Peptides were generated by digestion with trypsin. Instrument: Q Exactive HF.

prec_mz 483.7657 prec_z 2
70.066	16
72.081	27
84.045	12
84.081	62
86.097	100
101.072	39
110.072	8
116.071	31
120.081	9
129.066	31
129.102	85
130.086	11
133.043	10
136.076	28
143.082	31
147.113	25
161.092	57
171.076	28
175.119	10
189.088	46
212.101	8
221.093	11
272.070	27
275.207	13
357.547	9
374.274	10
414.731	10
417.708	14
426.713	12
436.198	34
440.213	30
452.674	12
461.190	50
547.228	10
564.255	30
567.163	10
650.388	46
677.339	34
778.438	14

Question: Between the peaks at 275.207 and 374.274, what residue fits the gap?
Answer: The two peaks differ by 99.067; this matches valine (V), residue mass 99.068.

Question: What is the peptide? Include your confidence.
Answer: STQFEVKK 0.99

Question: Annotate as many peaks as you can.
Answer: 72.081 (imm V); 84.045 (imm E-H2O); 84.081 (imm K-NH3); 101.072 (imm Q); 120.081 (imm F); 129.102 (y1-H2O); 130.086 (y1-NH3); 147.113 (y1); 161.092 (a2); 171.076 (b2-H2O); 189.088 (b2); 275.207 (y2); 374.274 (y3); 650.388 (y5); 778.438 (y6)

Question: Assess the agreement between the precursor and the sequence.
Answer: Calculated m/z 483.7664 implies an error of -1.4 ppm.

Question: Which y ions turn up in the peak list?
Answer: y1, y2, y3, y5 and y6.